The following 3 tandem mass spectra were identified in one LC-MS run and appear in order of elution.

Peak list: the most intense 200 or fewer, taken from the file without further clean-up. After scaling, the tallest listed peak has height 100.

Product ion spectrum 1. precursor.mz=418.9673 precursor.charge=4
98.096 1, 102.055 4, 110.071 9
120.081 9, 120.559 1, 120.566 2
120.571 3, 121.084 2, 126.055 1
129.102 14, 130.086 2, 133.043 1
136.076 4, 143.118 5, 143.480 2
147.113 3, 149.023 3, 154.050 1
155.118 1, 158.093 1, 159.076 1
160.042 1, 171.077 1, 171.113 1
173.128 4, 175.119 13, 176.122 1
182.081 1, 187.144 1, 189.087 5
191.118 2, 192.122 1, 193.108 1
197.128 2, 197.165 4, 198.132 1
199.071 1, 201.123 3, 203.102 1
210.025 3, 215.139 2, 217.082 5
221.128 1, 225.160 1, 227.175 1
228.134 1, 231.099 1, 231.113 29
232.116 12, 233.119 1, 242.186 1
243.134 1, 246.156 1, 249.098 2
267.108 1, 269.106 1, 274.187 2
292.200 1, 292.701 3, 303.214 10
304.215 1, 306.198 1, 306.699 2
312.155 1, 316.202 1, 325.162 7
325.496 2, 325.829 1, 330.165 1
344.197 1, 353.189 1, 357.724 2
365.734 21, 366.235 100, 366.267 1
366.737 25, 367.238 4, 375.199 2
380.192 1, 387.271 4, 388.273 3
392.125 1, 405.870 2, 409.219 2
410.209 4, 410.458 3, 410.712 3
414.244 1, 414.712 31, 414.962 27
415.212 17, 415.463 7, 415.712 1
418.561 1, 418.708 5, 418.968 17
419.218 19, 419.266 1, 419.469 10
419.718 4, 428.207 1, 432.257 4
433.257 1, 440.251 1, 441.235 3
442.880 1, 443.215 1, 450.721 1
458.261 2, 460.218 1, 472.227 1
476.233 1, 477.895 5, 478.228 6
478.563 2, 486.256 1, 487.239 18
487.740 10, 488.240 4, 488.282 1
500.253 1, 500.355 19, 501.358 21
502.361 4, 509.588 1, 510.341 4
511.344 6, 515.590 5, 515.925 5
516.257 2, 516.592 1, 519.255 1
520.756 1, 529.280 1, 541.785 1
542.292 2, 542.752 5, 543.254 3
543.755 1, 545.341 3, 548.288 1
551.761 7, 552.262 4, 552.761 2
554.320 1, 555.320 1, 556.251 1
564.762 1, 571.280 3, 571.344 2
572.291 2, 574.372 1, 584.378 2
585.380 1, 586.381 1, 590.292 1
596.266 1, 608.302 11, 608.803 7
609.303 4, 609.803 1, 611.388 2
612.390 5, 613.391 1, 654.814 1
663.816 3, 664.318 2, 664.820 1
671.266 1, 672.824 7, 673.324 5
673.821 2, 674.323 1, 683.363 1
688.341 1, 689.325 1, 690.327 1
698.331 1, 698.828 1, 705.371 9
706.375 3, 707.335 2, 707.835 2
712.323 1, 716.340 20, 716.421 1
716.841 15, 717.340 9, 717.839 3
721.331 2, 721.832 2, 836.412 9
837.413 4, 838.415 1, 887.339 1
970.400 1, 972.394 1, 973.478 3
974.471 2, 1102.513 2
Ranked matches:
- KLSELEHMC[Carbamidomethyl]LEKR (99%)
Ions assigned: 102.055 is imm(E), 110.071 is imm(H), 133.043 is imm(C(cam)), 158.093 is y1-NH3, 175.119 is y1, 176.122 is y1 M+1, 225.160 is b2-NH3, 242.186 is b2, 303.214 is y2, 304.215 is y2 M+1, 312.155 is internal LSE-H2O, 325.162 is y7^3+, 325.496 is y7^3+ M+1, 325.829 is y7^3+ M+2, 330.165 is internal LSE, 353.189 is y5^2+, 380.192 is internal LEH, 405.870 is y9^3+, 414.244 is y3-H2O, 414.712 is parent-NH3^4+, 414.962 is parent-NH3^4+ M+1, 415.212 is parent-NH3^4+ M+2, 415.463 is parent-NH3^4+ M+3, 418.968 is parent^4+, 419.218 is parent^4+ M+1, 419.469 is parent^4+ M+2, 419.718 is parent^4+ M+3, 432.257 is y3, 433.257 is y3 M+1, 440.251 is b4-H2O, 441.235 is b4-NH3, 458.261 is b4, 476.233 is b8-NH3^2+, 477.895 is y11^3+, 478.228 is y7-H2O^2+, 487.239 is y7^2+, 487.740 is y7^2+ M+1, 488.240 is y7^2+ M+2, 500.253 is b12^3+, 515.590 is y12^3+, 515.925 is y12^3+ M+1, 516.257 is y12^3+ M+2, 516.592 is y12^3+ M+3, 542.752 is y8-H2O^2+, 543.254 is y8-H2O^2+ M+1, 543.755 is y8-H2O^2+ M+2, 545.341 is y4, 551.761 is y8^2+, 552.262 is y8^2+ M+1, 552.761 is y8^2+ M+2, 554.320 is b5-NH3, 555.320 is b5-NH3 M+1, 556.251 is b9-NH3^2+, 564.762 is b9^2+, 571.344 is b5, 608.302 is y9^2+, 608.803 is y9^2+ M+1, 609.303 is y9^2+ M+2, 609.803 is y9^2+ M+3, 663.816 is y10-H2O^2+, 664.318 is y10-H2O^2+ M+1, 664.820 is y10-H2O^2+ M+2, 672.824 is y10^2+, 673.324 is y10^2+ M+1, 673.821 is y10^2+ M+2, 674.323 is y10^2+ M+3, 683.363 is b6-NH3, 688.341 is y5-NH3, 705.371 is y5, 706.375 is y5 M+1, 707.335 is y11-H2O^2+, 707.835 is y11-H2O^2+ M+1, 716.340 is y11^2+, 716.841 is y11^2+ M+1, 717.340 is y11^2+ M+2, 717.839 is y11^2+ M+3, 836.412 is y6, 837.413 is y6 M+1, 838.415 is y6 M+2, 973.478 is y7, 1102.513 is y8

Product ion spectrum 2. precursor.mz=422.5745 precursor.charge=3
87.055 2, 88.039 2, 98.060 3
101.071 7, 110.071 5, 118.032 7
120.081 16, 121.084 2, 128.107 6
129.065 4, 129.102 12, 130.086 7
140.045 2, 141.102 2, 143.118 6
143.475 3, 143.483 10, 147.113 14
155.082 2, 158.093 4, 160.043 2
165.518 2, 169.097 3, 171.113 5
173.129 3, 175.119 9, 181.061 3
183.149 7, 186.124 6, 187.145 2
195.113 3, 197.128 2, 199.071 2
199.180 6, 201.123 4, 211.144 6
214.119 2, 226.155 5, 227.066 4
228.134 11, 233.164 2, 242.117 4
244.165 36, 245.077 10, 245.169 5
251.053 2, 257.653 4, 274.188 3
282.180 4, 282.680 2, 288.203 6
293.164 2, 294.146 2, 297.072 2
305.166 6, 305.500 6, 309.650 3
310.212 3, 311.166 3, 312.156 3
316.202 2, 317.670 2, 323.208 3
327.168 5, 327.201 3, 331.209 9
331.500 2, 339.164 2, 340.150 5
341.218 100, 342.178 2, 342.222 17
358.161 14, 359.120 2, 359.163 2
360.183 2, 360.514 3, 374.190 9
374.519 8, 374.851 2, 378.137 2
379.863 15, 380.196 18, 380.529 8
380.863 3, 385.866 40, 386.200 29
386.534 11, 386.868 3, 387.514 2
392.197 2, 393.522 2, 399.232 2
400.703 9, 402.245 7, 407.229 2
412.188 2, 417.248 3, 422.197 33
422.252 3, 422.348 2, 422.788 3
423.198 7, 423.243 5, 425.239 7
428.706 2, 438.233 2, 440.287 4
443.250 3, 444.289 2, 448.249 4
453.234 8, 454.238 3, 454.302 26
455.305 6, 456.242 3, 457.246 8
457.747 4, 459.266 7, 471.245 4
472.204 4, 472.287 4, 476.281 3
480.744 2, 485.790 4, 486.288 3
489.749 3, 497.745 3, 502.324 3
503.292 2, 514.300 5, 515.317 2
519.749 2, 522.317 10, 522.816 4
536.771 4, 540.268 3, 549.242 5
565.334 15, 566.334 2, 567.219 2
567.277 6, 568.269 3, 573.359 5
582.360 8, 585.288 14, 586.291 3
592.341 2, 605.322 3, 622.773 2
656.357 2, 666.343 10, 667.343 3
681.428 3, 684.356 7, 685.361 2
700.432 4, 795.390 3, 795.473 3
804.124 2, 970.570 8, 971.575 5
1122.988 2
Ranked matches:
- EDLLNVQIPPK (99%)
Ions assigned: 87.055 is imm(N), 88.039 is imm(D), 101.071 is imm(Q), 129.102 is y1-H2O, 130.086 is y1-NH3, 147.113 is y1, 171.113 is y3^2+, 183.149 is internal IP-CO, 186.124 is internal NV-CO, 195.113 is internal PP, 211.144 is internal IP, 214.119 is internal NV, 226.155 is y2-H2O, 227.066 is b2-H2O, 228.134 is internal LN, 244.165 is y2, 245.077 is b2, 245.169 is y2 M+1, 323.208 is y3-H2O, 327.201 is internal LNV, 340.150 is b3-H2O, 341.218 is y3, 342.178 is internal NVQ, 342.222 is y3 M+1, 358.161 is b3, 359.163 is b3 M+1, 440.287 is internal LLNV, 443.250 is a4, 453.234 is b4-H2O, 454.238 is b4-H2O M+1, 454.302 is y4, 455.305 is y4 M+1, 456.242 is internal DLLN, 471.245 is b4, 565.334 is y5-NH3, 566.334 is y5-NH3 M+1, 567.277 is b5-H2O, 582.360 is y5, 585.288 is b5, 586.291 is b5 M+1, 656.357 is a6, 666.343 is b6-H2O, 667.343 is b6-H2O M+1, 681.428 is y6, 684.356 is b6, 685.361 is b6 M+1, 795.390 is b7-NH3, 795.473 is y7

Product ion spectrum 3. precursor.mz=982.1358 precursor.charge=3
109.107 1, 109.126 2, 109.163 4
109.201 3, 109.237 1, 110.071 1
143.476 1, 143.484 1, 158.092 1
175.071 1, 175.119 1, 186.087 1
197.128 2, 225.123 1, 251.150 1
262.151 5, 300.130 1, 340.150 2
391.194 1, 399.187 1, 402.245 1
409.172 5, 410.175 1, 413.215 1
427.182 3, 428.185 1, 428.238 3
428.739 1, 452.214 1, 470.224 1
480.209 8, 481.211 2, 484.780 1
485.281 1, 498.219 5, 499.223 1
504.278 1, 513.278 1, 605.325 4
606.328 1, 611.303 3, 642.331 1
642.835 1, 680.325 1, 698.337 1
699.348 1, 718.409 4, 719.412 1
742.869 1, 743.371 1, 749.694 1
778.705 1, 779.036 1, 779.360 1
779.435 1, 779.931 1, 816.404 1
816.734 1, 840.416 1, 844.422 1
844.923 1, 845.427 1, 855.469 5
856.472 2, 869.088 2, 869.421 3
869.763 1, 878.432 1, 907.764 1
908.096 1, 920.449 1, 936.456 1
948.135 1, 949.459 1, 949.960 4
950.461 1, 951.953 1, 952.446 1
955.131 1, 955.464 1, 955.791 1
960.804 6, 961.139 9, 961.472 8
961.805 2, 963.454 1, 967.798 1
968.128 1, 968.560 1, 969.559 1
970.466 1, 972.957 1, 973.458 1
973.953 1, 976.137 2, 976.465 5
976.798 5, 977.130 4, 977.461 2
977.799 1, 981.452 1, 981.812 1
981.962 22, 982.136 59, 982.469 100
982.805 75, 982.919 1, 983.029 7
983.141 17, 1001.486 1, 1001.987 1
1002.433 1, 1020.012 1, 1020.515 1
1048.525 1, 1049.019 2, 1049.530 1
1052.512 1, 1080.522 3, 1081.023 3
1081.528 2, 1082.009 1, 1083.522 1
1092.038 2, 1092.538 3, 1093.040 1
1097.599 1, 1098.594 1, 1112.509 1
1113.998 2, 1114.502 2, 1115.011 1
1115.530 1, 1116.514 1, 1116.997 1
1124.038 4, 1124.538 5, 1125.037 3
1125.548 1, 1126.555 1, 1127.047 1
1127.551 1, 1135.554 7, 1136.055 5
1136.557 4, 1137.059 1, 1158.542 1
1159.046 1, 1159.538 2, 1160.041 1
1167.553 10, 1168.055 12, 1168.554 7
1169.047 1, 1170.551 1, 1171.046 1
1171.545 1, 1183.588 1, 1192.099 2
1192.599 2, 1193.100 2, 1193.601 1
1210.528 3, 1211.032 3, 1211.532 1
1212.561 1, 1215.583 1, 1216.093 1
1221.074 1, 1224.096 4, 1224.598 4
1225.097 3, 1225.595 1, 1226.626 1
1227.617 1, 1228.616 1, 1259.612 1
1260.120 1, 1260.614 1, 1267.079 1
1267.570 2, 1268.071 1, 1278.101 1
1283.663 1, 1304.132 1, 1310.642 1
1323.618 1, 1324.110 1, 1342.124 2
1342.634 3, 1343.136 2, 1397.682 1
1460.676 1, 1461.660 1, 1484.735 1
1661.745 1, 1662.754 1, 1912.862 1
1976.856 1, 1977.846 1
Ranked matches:
- [Gln->pyro-Glu]-QIDSALSSGTVM[Oxidation]RDSNGEEIHLTLESR (99%)
Ions assigned: 110.071 is imm(H), 158.092 is y1-NH3, 175.071 is internal SS, 175.119 is y1, 197.128 is a2, 225.123 is b2, 251.150 is internal IH, 262.151 is y2, 340.150 is b3, 391.194 is y3, 399.187 is a4, 409.172 is b4-H2O, 410.175 is b4-H2O M+1, 427.182 is b4, 428.185 is b4 M+1, 428.238 is y7^2+, 428.739 is y7^2+ M+1, 470.224 is a5, 480.209 is b5-H2O, 481.211 is b5-H2O M+1, 484.780 is y8^2+, 485.281 is y8^2+ M+1, 498.219 is b5, 499.223 is b5 M+1, 504.278 is y4, 605.325 is y5, 606.328 is y5 M+1, 611.303 is b6, 642.331 is y11^2+, 642.835 is y11^2+ M+1, 680.325 is b7-H2O, 698.337 is b7, 718.409 is y6, 719.412 is y6 M+1, 742.869 is y13^2+, 743.371 is y13^2+ M+1, 855.469 is y7, 856.472 is y7 M+1, 869.088 is y24^3+, 869.421 is y24^3+ M+1, 869.763 is y24^3+ M+2, 878.432 is y15^2+, 951.953 is y16^2+, 952.446 is y16^2+ M+1, 960.804 is parent-CH4SO^3+, 961.139 is parent-CH4SO^3+ M+1, 961.472 is parent-CH4SO^3+ M+2, 961.805 is parent-CH4SO^3+ M+3, 968.560 is y8, 969.559 is y8 M+1, 976.137 is parent-H2O^3+, 976.465 is parent-NH3^3+, 976.798 is parent-NH3^3+ M+1, 977.130 is parent-NH3^3+ M+2, 977.461 is parent-NH3^3+ M+3, 982.136 is parent^3+, 982.469 is parent^3+ M+1, 982.805 is parent^3+ M+2, 983.141 is parent^3+ M+3, 1001.486 is y17^2+, 1001.987 is y17^2+ M+1, 1048.525 is y19-CH4SO^2+, 1049.019 is y19-CH4SO^2+ M+1, 1049.530 is y19-CH4SO^2+ M+2, 1080.522 is y19^2+, 1081.023 is y19^2+ M+1, 1081.528 is y19^2+ M+2, 1092.038 is y20-CH4SO^2+, 1092.538 is y20-CH4SO^2+ M+1, 1093.040 is y20-CH4SO^2+ M+2, 1097.599 is y9, 1098.594 is y9 M+1, 1113.998 is b21^2+, 1114.502 is b21^2+ M+1, 1115.011 is b21^2+ M+2, 1115.530 is y20-NH3^2+, 1124.038 is y20^2+, 1124.538 is y20^2+ M+1, 1125.037 is y20^2+ M+2, 1125.548 is b12-CH4SO, 1126.555 is b12-CH4SO M+1, 1127.551 is b12-CH4SO M+2, 1135.554 is y21-CH4SO^2+, 1136.055 is y21-CH4SO^2+ M+1, 1136.557 is y21-CH4SO^2+ M+2, 1137.059 is y21-CH4SO^2+ M+3, 1158.542 is y21-H2O^2+, 1159.046 is y21-H2O^2+ M+1, 1159.538 is y21-H2O^2+ M+2, 1160.041 is y21-H2O^2+ M+3, 1167.553 is y21^2+, 1168.055 is y21^2+ M+1, 1168.554 is y21^2+ M+2, 1169.047 is y21^2+ M+3, 1170.551 is b22^2+, 1171.046 is b22^2+ M+1, 1171.545 is b22^2+ M+2, 1192.099 is y22-CH4SO^2+, 1192.599 is y22-CH4SO^2+ M+1, 1193.100 is y22-CH4SO^2+ M+2, 1193.601 is y22-CH4SO^2+ M+3, 1212.561 is b23-NH3^2+, 1215.583 is y22-NH3^2+, 1216.093 is y22-NH3^2+ M+1, 1221.074 is b23^2+, 1224.096 is y22^2+, 1224.598 is y22^2+ M+1, 1225.097 is y22^2+ M+2, 1225.595 is y22^2+ M+3, 1226.626 is y10, 1227.617 is y23-CH4SO^2+, 1259.612 is y23^2+, 1260.120 is y23^2+ M+1, 1260.614 is y23^2+ M+2, 1283.663 is y11, 1342.124 is b25^2+, 1342.634 is b25^2+ M+1, 1343.136 is b25^2+ M+2, 1460.676 is b14, 1484.735 is y13, 1661.745 is b16, 1662.754 is b16 M+1, 1912.862 is b19-CH4SO, 1976.856 is b19, 1977.846 is b19 M+1

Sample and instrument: The sample comes from Caenorhabditis elegans. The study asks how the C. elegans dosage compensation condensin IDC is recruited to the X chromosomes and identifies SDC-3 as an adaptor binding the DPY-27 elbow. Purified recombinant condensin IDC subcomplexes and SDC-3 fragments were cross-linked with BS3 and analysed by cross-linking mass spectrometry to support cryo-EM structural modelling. Recorded for this sample: treatment: BS3 cross-linking; dose: 0.5 mM BS3; extract: in-gel trypsin digest of cross-linked bands. The digesting enzyme was trypsin. Instrument for these spectra: Orbitrap Ascend.